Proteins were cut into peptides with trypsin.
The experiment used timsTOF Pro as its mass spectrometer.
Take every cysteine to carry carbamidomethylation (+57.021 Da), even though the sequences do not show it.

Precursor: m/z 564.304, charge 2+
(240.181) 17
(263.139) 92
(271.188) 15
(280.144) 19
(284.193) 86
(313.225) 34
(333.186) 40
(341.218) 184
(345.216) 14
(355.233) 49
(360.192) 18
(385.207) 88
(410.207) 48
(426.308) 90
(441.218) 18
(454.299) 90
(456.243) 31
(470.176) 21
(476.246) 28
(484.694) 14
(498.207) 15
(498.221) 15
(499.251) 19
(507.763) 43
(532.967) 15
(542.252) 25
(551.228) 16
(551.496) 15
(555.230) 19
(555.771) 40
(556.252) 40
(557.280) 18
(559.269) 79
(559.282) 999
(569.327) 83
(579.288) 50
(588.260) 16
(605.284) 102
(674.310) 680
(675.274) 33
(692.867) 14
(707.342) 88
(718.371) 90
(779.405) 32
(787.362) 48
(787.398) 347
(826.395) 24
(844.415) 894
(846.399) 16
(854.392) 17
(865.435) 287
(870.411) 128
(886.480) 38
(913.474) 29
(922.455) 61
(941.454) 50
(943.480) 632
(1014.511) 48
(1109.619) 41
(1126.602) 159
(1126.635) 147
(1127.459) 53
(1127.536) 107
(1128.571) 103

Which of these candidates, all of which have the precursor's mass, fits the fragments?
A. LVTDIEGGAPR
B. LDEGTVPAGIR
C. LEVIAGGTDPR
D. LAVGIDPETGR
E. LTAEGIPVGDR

D

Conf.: 99%
Marked peaks:
280.14  y5^2
284.19  b3
313.23  a4
333.19  y3
341.22  b4
385.21  VGID internal
426.31  a5
454.30  b5
499.25  y10-17^2
507.76  y10^2
542.25  y5-17
559.28  y5
569.33  b6
674.31  y6
787.40  y7
826.40  y8-18
844.42  y8
943.48  y9
1014.51  y10
Likely interfering peptide: YVFIENASGK [z=2] - b2 263.14, b3 410.21, y5 476.25, y6 605.28, y7 718.37, y8 865.44